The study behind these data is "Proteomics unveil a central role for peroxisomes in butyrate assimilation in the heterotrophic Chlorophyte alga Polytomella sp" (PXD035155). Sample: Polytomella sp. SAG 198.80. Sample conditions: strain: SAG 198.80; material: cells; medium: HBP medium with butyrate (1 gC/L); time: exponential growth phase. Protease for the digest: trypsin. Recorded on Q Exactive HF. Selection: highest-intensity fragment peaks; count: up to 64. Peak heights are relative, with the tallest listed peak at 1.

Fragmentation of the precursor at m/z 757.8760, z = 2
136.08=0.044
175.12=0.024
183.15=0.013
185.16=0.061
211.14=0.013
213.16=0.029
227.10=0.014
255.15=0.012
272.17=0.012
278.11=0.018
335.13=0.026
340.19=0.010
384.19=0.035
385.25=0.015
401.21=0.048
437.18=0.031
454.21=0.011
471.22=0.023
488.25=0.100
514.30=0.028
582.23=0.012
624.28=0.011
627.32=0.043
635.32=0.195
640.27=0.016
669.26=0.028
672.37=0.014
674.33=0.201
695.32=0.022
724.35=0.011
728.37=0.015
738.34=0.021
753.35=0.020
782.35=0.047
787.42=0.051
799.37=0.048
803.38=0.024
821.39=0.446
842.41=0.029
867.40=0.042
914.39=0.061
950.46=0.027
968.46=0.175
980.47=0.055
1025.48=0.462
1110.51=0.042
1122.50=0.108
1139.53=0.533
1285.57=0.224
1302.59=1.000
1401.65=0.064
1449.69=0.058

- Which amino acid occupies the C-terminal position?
  R (arginine).

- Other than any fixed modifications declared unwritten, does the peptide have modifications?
  No, nothing to report.

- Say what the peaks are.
  imm(Y) at 136.08; y1 at 175.12; a2 at 185.16; b2 at 213.16; int. PE at 227.10; int. YN at 278.11; int. YNG at 335.13; y3-NH3 at 384.19; y3 at 401.21; y4-NH3 at 471.22; y4 at 488.25; y5 at 635.32; y6-H2O at 803.38; y6 at 821.39; y7 at 968.46; y8 at 1025.48; y9-NH3 at 1122.50; y9 at 1139.53; y10-NH3 at 1285.57; y10 at 1302.59; y11 at 1401.65

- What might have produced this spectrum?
  #1 LVYNGFWFSPER 0.98

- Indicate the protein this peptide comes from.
  argininosuccinate synthase (PPAR00522_LOCUS6991, A0A7S0YDN8, Polytomella parva), residues 354 to 365; the same sequence is also encoded elsewhere (other genes: 1).

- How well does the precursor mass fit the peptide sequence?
  The theoretical m/z is 757.8750, which gives an error of +1.4 ppm.

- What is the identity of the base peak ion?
  What appears at m/z 1302.59 is y10, namely the last 10 residues (YNGFWFSPER), charge 1+.